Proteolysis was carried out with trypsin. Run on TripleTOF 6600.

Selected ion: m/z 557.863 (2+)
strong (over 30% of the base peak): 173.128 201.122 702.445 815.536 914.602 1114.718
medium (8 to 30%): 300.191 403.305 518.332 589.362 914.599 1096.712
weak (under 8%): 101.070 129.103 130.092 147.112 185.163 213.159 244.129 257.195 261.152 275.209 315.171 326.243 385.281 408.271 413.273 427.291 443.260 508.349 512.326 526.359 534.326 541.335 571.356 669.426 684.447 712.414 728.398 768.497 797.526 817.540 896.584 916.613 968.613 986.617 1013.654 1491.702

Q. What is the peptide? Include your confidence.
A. TVVLLADKKK - 0.99

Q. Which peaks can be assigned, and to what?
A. y1 = 147.112, y2 = 275.209, y3 = 403.305, y4 = 518.332, y5 = 589.362, y6 = 702.445, y7 = 815.536, y7^2 = 408.271, y8 = 914.602, y9 = 1013.654, b2 = 201.122, b3 = 300.191, b4 = 413.273, b5 = 526.359, b7 = 712.414, b9 = 968.613, y1-H2O = 129.103, y2-H2O = 257.195, y5-H2O = 571.356, y6-H2O = 684.447, y7-H2O = 797.526, y8-H2O = 896.584, b5-H2O = 508.349, a2 = 173.128, a4 = 385.281, prec = 1114.718, internal VL-CO = 185.163, internal VL = 213.159, internal DK = 244.129, internal VLL = 326.243, internal ADKK = 443.260

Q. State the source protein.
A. Mucin-2 (MUC2, Q02817, Homo sapiens), residues 446 to 455.

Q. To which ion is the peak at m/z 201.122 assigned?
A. m/z 201.122, ion b2, the first 2 residues (TV), charge 1+.

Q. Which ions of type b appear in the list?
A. b2, b3, b4, b5, b7 and b9.